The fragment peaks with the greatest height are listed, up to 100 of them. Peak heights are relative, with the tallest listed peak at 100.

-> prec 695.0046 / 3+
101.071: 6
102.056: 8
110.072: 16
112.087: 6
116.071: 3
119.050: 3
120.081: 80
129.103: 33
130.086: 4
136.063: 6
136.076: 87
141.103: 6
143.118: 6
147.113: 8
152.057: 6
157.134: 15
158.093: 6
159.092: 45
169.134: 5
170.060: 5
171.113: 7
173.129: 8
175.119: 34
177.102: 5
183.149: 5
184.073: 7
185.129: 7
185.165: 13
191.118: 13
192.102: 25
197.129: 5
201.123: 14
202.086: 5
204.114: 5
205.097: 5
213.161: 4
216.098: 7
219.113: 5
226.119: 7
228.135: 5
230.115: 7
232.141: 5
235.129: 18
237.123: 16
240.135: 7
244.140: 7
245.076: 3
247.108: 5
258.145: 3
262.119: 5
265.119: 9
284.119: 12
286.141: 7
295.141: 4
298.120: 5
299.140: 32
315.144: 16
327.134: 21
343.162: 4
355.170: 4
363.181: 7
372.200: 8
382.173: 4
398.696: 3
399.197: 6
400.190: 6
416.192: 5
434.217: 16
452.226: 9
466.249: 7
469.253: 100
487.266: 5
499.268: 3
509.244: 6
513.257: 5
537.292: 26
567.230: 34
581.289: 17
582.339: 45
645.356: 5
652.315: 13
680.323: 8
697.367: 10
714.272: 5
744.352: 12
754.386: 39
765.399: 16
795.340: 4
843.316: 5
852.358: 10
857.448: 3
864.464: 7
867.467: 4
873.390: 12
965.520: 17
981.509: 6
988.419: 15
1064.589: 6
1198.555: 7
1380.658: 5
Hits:
  ALWQTSLGFGGLGDIPQS[Phospho]R	0.99
Modifications: phosphorylation on S18; Formula: C90H140N25O30P; Calculated mass: 2081.9936 Da; Error: -0.8 ppm; Bonds covered: 7 of 18; Observed mass: 2081.992 Da; Order taken from the database: A1-L2, W3-Q4, T5-G8, F9-L12, D14-I15, P16-S18
Peak annotations:
* 101.071 = imm. Q
* 112.087 = imm. R-NH3
* 120.081 = imm. F
* 157.134 = a2
* 158.093 = y1-NH3
* 159.092 = imm. W
* 175.119 = y1
* 185.129 = b2
* 228.135 = internal GGL
* 235.129 = y4-H3PO4++
* 240.135 = internal SLG-H2O
* 244.140 = y2-H3PO4
* 258.145 = internal SLG
* 262.119 = internal GFG
* 284.119 = y4++
* 286.141 = internal LGD
* 343.162 = internal GLGD
* 372.200 = y3-H3PO4
* 416.192 = internal WQT
* 469.253 = y4-H3PO4
* 499.268 = b4
* 567.230 = y4
* 582.339 = y5-H3PO4
* 697.367 = y6-H3PO4
* 754.386 = y7-H3PO4
* 795.340 = y6
* 852.358 = y7
* 857.448 = b8
* 867.467 = y8-H3PO4
* 981.509 = y10-H3PO4

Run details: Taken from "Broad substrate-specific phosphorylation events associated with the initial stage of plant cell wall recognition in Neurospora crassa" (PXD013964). Organism: Neurospora crassa. Experimental condition: strain: FGSC 2489; genotype: wild type; medium: Vogel's salts, pre-grown on 2% sucrose; treatment: no carbon; time: 1 hour; extract: IMAC phosphopeptide enrichment. Measured on Q Exactive.